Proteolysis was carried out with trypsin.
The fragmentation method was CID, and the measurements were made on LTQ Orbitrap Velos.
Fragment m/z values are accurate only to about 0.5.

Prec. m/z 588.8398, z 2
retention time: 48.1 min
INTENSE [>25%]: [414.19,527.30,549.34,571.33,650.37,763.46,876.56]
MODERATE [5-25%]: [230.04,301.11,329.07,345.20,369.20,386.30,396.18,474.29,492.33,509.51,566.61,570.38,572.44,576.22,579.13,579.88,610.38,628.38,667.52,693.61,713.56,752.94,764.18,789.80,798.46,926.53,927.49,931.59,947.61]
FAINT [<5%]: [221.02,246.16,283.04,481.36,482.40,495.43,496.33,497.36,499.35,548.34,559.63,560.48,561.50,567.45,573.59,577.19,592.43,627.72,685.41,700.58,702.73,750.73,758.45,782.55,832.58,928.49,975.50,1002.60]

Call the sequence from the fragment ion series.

The precursor ion at m/z 588.8398 carries charge 2+, so its neutral mass is 1175.665 Da.

y fragments, read from the C-terminus, starting with one water and one proton (19.018):
y2 246.16: +227.14 = a gap, perhaps A + R, or K/Q + V, or L/I + N
y3 345.20: +99.04 = V
y4 492.33: +147.13 = F
y5 549.34: +57.01 = G
y6 650.37: +101.03 = T
y7 763.46: +113.09 = L/I
y8 876.56: +113.10 = L/I
y9 947.61: +71.05 = A
Mass difference, last y ion to MH+: 229.06 = a gap, perhaps D + N, or K/Q + T

The b ions, taken from the N-terminus, build up from a proton (1.007):
b ion 230.04: +229.03 = a gap, perhaps D + N, or K/Q + T
b ion 301.11: +71.07 = A
b ion 414.19: +113.08 = L/I
b ion 527.30: +113.11 = L/I
b ion 628.38: +101.08 = T
b ion 685.41: +57.03 = G
b ion 832.58: +147.17 = F
b ion 931.59: +99.01 = V
b ion 1002.60: +71.01 = A
Delta (MH+ - H2O - last b): 156.06 = R

These singly charged ions give only part of the sequence: <229.03>ALLTGFVAR. L = Leu or Ile.

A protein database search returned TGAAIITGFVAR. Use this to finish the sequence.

Gap 229.03 -> TGA (229.106)
Whole peptide: calculated 1175.666 Da, measured 1175.665.

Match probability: 99%
Marked peaks: 230.04: b3, 246.16: y2, 301.11: b4, 345.20: y3, 386.30: a5, 396.18: b5-H2O, 414.19: b5, 492.33: y4, 499.35: a6, 527.30: b6, 549.34: y5, 610.38: b7-H2O, 628.38: b7, 650.37: y6, 685.41: b8, 763.46: y7, 832.58: b9, 876.56: y8, 931.59: b10, 947.61: y9, 1002.60: b11